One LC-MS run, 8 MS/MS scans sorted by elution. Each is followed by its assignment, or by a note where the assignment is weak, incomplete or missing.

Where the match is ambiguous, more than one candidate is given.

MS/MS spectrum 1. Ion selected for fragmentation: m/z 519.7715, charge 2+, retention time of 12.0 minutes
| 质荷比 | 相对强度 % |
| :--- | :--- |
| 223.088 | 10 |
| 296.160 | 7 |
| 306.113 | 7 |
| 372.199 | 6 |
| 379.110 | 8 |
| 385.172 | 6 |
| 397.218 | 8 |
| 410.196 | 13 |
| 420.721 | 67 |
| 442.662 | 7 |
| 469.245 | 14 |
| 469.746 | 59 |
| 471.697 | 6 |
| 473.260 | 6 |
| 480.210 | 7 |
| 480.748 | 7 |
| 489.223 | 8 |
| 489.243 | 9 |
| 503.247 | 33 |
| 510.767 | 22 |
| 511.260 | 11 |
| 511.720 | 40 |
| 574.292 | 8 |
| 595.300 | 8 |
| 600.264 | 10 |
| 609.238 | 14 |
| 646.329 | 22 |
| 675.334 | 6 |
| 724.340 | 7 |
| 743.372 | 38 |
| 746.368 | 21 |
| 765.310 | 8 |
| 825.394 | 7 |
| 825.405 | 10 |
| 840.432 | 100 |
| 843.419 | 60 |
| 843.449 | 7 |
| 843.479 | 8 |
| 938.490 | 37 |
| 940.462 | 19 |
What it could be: {"TPPPSGAQGAR": "90%"}
Molecular formula: C43H71N15O15
Matched intensity: 38%
Bonds covered: 4 of 10
Measured neutral mass: 1037.528 Da
Labelled peaks: 296.160 -> b(3), 372.199 -> y(8)(2+), 420.721 -> y(9)(2+), 469.245 -> y(10)(2+), 510.767 -> prec-H2O(2+), 511.260 -> prec-NH3(2+), 646.329 -> y(7), 743.372 -> y(8), 840.432 -> y(9)

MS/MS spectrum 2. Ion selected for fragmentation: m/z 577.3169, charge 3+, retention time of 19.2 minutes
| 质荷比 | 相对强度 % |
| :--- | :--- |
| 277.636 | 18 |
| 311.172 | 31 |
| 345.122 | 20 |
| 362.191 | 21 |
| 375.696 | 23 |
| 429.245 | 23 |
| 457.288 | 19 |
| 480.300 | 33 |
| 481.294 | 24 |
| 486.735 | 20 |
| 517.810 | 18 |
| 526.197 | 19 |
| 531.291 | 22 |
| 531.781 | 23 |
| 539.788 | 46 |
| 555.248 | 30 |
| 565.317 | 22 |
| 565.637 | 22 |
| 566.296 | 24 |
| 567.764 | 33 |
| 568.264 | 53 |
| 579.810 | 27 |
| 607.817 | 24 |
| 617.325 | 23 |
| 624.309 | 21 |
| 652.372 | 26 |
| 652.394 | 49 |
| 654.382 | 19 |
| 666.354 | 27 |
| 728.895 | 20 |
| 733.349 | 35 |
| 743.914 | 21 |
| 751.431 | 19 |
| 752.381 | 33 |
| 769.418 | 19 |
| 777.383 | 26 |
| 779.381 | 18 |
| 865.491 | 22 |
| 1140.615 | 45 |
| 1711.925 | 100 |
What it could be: {"QTGERPVPVNTAPVHK": "60%"}
Measured neutral mass: 1728.929 Da
Labelled peaks: 277.636 -> b(5)-H2O(2+), 375.696 -> b(7)-H2O(2+), 480.300 -> y(4), 539.788 -> b(10)(2+), 555.248 -> b(5)-NH3, 617.325 -> b(12)-NH3(2+), 652.372 -> y(6), 865.491 -> y(8)

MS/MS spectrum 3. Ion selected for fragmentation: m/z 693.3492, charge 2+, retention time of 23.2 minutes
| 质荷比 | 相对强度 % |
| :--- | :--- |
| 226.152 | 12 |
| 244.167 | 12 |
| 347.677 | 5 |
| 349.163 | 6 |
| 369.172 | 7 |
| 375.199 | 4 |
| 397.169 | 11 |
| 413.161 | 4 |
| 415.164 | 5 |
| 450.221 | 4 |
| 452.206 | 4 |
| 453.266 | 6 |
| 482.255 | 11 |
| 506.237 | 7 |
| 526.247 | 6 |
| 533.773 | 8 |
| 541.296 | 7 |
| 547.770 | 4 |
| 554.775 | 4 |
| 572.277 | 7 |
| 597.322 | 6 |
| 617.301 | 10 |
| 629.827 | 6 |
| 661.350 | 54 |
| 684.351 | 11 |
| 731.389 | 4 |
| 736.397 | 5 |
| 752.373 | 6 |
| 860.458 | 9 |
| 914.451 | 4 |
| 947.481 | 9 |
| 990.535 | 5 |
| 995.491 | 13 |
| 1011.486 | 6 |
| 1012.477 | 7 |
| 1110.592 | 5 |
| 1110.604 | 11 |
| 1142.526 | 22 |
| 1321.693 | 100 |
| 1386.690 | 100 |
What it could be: {"GAM(+15.99)HLKDELMPK": "90%"}
Molecular formula: C59H100N16O18S2
Matched intensity: 27%
Bonds covered: 5 of 11
Measured neutral mass: 1384.684 Da
Labelled peaks: 244.167 -> y(2), 349.163 -> b(4)-CH4SO, 375.199 -> y(3), 413.161 -> b(4), 526.247 -> b(5), 661.350 -> prec-CH4SO(2+), 684.351 -> prec-H2O(2+), 860.458 -> y(7), 1011.486 -> b(9), 1110.592 -> y(9), 1142.526 -> b(10)

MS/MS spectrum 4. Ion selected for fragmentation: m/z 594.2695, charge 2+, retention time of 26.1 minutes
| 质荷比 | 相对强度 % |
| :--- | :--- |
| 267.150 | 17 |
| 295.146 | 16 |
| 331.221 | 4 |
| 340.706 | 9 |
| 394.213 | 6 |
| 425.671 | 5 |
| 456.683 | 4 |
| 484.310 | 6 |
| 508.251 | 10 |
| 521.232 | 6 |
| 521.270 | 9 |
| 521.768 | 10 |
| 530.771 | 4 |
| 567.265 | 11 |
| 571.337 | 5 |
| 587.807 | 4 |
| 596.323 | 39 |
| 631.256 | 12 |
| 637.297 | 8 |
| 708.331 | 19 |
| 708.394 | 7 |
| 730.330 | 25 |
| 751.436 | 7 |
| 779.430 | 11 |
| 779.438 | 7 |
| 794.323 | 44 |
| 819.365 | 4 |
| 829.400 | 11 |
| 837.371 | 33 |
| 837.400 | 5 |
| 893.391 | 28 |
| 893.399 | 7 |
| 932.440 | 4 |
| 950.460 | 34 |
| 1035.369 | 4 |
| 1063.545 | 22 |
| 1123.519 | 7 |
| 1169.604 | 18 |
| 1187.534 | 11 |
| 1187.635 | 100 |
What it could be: {"FFVYGM(+15.99)HDR": "90%"}
Molecular formula: C55H74N14O14S
Matched intensity: 28%
Bonds covered: 3 of 8
Measured neutral mass: 1186.524 Da
Labelled peaks: 267.150 -> a(2), 295.146 -> b(2), 394.213 -> b(3), 567.265 -> y(5)-CH4SO, 631.256 -> y(5), 730.330 -> y(6)-CH4SO, 794.323 -> y(6), 893.391 -> y(7), 1187.534 -> prec

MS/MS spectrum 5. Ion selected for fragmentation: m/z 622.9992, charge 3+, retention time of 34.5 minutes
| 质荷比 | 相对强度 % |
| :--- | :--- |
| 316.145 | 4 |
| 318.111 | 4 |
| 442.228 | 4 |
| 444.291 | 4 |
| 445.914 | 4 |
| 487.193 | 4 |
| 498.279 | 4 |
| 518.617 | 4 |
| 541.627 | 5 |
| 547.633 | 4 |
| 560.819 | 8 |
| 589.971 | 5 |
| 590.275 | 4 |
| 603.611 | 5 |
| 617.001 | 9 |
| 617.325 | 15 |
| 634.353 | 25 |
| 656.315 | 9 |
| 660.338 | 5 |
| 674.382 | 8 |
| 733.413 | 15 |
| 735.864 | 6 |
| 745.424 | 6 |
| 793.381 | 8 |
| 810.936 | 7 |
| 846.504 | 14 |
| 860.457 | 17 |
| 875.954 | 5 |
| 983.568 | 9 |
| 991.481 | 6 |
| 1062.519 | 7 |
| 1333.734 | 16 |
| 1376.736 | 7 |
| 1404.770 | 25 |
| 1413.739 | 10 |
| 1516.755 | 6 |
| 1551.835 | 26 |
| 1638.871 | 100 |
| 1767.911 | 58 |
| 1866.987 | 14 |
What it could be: {"VESFANVHHLVSTVTAR": "99%"}
Molecular formula: C82H131N25O25
Matched intensity: 70%
Bonds covered: 10 of 16
Measured neutral mass: 1865.976 Da
Labelled peaks: 560.819 -> y(10)(2+), 617.001 -> prec-H2O(3+), 617.325 -> b(11)(2+), 634.353 -> y(6), 733.413 -> y(7), 810.936 -> y(15)-H2O(2+), 846.504 -> y(8), 875.954 -> y(16)-NH3(2+), 983.568 -> y(9), 1333.734 -> y(12), 1404.770 -> y(13), 1551.835 -> y(14), 1638.871 -> y(15), 1767.911 -> y(16), 1866.987 -> prec

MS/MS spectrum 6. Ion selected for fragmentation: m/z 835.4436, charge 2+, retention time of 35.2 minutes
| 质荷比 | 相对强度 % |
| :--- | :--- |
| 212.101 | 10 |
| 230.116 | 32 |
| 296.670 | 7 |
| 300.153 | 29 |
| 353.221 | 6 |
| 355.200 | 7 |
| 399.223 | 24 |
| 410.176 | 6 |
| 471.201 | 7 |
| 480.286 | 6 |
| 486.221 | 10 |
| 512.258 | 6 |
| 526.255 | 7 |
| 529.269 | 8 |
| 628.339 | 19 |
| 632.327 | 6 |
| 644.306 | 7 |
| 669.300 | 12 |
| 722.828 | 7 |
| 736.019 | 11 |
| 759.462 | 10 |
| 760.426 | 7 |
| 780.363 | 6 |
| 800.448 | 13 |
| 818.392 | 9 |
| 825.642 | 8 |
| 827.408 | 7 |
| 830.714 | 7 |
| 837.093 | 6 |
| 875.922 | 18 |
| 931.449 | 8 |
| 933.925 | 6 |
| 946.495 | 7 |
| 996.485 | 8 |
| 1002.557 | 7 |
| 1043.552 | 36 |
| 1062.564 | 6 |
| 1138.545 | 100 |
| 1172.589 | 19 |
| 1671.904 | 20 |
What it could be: {"VEVAVEPADGGLSVTAR": "90%"}
Molecular formula: C71H120N20O26
Matched intensity: 18%
Bonds covered: 5 of 16
Measured neutral mass: 1668.873 Da
Labelled peaks: 399.223 -> b(4), 480.286 -> b(5)-H2O, 760.426 -> y(8), 946.495 -> y(10), 1043.552 -> y(11), 1172.589 -> y(12)

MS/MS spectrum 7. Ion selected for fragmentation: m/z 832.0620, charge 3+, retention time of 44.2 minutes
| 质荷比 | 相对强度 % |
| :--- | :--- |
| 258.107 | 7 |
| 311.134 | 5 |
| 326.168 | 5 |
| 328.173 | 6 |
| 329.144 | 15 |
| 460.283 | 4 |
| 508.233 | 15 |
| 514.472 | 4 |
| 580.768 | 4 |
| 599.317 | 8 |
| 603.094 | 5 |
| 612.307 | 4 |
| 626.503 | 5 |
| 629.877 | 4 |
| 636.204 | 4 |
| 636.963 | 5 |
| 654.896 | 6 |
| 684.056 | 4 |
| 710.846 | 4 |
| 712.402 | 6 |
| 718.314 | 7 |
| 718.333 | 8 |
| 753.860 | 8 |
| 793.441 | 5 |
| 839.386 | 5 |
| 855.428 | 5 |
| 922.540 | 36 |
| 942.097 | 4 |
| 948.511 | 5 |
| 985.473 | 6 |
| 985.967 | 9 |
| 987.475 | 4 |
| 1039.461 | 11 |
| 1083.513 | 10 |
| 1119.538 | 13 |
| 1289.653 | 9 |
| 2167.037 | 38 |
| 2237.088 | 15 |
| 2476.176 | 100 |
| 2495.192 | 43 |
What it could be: {"QEAPVMWHPEPMGGPGFWALTR": "90%"}
Molecular formula: C115H164N30O29S2
Matched intensity: 21%
Bonds covered: 6 of 21
Measured neutral mass: 2493.164 Da
Labelled peaks: 258.107 -> b(2), 311.134 -> b(3)-H2O, 329.144 -> b(3), 460.283 -> y(4), 508.233 -> b(5)-NH3, 793.441 -> y(6), 985.473 -> y(17)(2+), 985.967 -> y(17)(2+) M+1, 1083.513 -> y(19)(2+), 1289.653 -> y(12), 2237.088 -> y(20)

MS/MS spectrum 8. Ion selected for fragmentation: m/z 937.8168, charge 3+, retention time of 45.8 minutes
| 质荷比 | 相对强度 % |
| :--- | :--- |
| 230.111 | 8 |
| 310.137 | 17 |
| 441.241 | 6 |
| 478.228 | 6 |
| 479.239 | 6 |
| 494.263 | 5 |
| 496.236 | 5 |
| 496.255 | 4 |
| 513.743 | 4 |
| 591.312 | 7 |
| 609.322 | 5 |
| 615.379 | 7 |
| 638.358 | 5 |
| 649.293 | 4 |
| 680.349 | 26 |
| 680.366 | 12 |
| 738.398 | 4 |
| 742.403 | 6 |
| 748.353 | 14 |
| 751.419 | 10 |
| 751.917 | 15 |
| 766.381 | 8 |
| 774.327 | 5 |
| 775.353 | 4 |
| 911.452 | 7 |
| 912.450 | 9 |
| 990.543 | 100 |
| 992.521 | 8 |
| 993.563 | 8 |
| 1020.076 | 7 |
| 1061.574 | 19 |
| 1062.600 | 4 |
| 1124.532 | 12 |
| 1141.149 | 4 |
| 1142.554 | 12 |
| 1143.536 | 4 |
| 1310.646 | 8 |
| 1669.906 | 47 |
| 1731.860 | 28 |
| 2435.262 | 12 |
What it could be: {"SAAFPGENPATVPAPETIAPFMVDLLR": "90%"}
Molecular formula: C128H199N31O38S
Matched intensity: 57%
Bonds covered: 9 of 26
Measured neutral mass: 2810.429 Da
Labelled peaks: 230.111 -> b(3), 496.236 -> internal PAPET, 609.322 -> internal PAPETI, 615.379 -> y(5), 638.358 -> y(11)(2+), 742.403 -> y(13)-H2O(2+), 751.419 -> y(13)(2+), 751.917 -> y(13)(2+) M+1, 774.327 -> b(8), 990.543 -> y(8), 1061.574 -> y(9), 1124.532 -> b(12)-H2O, 1142.554 -> b(12), 1310.646 -> b(14), 1669.906 -> y(15), 2435.262 -> y(23)

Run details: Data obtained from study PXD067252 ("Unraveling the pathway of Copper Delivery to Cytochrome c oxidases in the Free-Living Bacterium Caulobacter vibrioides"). Material from Caulobacter vibrioides NA1000 was analysed. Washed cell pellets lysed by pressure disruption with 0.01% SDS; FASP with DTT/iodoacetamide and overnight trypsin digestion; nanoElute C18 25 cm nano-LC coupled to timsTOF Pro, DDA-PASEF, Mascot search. Sample details: strain: NA1000; material: whole cells. The digest was prepared with trypsin. The data come from timsTOF Pro.